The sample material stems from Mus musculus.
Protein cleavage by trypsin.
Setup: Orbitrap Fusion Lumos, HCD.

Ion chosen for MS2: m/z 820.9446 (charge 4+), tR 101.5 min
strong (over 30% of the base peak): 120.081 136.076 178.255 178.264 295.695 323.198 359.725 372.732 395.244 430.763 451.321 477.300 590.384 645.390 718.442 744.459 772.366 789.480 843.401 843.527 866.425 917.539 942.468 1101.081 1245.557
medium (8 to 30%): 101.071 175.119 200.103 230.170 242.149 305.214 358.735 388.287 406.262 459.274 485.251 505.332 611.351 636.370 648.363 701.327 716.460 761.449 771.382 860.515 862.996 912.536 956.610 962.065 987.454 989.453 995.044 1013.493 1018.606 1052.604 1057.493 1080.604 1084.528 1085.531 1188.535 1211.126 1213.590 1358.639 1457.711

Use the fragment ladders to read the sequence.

Neutral mass 3279.749 Da (precursor m/z 820.9446, 4+).

The y ladder begins at 19.018 (water plus a proton) and is read from the C-terminus:
y1 175.119: +156.101 = R
y3 485.251: +310.132 = a gap that could be F + Y
y5 701.327: +216.076 = a gap that could be D + T, or E + S
y6 772.366: +71.039 = A
y7 843.401: +71.035 = A
y8 942.468: +99.067 = V
y9 1057.493: +115.025 = D
y10 1188.535: +131.042 = M
y11 1245.557: +57.022 = G
y12 1358.639: +113.082 = L/I
y13 1457.711: +99.072 = V
Last y -> MH+ (whole peptide): 1823.05 = an unread stretch

b-ion series, N-terminus onward, starting at 1.007 (a proton):
b1 406.262: +405.255 = T with the terminal +304.21
b2 477.300: +71.038 = A
b3 590.384: +113.084 = L/I
b4 718.442: +128.058 = Q
b5 789.480: +71.038 = A
b6 860.515: +71.035 = A
b7 917.539: +57.024 = G
b8 1080.604: +163.065 = Y

From b 1080.604, y 1457.711 and the neutral mass: 743.45 = an unread stretch

Reading, N- to C-terminus: (tmtpro)-TALQAAGY[gap 743.45]VLGMDVAA[gap 216.076][gap 310.132]R (unresolved stretches are given as masses). L is written for L/I.

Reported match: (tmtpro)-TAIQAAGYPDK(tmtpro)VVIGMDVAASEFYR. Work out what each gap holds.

PDK(tmtpro)V weighs 743.450, for the gap of 743.45.
SE weighs 216.075, for the gap of 216.076.
FY weighs 310.132, for the gap of 310.132.
The peptide's calculated mass is 3279.746 Da.

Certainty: 99%
Interpreted peaks: 101.071 [Imm-Q]; 120.081 [Imm-F]; 136.076 [Imm-Y]; 175.119 [y1]; 200.103 [int(QA)]; 242.149 [int(IQ)]; 305.214 [whole tag]; 406.262 [b1]; 477.300 [b2]; 485.251 [y3]; 590.384 [b3]; 645.390 [int(PDK(tmtpro))]; 701.327 [y5]; 718.442 [b4]; 744.459 [int(PDK(tmtpro)V)]; 772.366 [y6]; 789.480 [b5]; 843.401 [y7]; 843.527 [int(PDK(tmtpro)VV)]; 860.515 [b6]; 862.996 [b11^2]; 912.536 [b12^2]; 917.539 [b7]; 942.468 [y8]; 956.610 [int(PDK(tmtpro)VVI)]; 962.065 [b13^2]; 995.044 [y15^2]; 1018.606 [b14^2]; 1052.604 [a8]; 1057.493 [y9]; 1080.604 [b8]; 1101.081 [y17^2]; 1188.535 [y10]; 1211.126 [y19^2]; 1245.557 [y11]; 1358.639 [y12]; 1457.711 [y13]
Probably mixed in: (tmtpro)-TVMDDFAQFLDTC(cam)C(cam)K(tmtpro), 3+, precursor 820.40. Ions: 451.321 [y1]; 505.332 [b2]; 611.351 [y2]; 636.370 [b3]; 771.382 [y3]; 866.425 [b5]; 987.454 [y5]; 1013.493 [b6]; 1084.528 [b7]